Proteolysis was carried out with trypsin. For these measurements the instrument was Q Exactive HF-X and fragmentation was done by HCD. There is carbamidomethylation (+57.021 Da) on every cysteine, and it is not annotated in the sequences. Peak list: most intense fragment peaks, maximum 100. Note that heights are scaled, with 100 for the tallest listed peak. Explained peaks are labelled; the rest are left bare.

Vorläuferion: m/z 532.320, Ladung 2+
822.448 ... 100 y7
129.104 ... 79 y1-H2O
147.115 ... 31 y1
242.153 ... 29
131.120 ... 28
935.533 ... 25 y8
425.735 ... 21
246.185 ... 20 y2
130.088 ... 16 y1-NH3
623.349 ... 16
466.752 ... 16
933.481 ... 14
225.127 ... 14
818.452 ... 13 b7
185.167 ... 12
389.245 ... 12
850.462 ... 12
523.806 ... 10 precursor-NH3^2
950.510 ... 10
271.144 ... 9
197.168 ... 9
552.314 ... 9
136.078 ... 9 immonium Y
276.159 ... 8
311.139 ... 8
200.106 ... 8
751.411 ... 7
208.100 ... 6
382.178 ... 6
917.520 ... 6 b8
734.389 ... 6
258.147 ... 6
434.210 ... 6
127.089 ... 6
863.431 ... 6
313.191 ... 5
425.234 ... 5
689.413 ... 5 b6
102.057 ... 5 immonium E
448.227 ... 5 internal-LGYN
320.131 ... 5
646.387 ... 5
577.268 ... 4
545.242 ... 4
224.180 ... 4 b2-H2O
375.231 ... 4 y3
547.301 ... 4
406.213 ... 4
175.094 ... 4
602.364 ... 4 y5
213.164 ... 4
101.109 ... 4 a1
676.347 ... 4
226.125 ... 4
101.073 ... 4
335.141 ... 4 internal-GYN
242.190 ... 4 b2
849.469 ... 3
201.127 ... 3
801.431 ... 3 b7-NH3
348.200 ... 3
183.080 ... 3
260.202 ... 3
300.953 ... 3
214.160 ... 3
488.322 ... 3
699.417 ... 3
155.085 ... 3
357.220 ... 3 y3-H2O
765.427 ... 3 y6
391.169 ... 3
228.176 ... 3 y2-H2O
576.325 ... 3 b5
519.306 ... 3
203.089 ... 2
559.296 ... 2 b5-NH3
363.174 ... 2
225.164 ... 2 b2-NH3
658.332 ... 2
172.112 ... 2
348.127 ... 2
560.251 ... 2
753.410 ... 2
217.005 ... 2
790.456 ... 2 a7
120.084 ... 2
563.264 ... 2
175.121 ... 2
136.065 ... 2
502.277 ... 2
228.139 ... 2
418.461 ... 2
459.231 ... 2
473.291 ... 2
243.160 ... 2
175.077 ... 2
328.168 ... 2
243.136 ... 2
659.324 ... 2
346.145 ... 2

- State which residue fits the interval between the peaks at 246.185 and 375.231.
  That is a gap of 129.046, so it matches glutamate (E) (residue mass 129.043).

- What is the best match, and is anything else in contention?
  {"KLGYNLEVK": "secure, 99%"}
Another precursor seems to contribute: IQAQAYLEK, charge 2, m/z 532.30; its peaks: 242.153 [b2]; 276.159 [y2]; 313.191 [b3]; 389.245 [y3]; 552.314 [y4]; 623.349 [y5]; 751.411 [y6]; 950.510 [y8]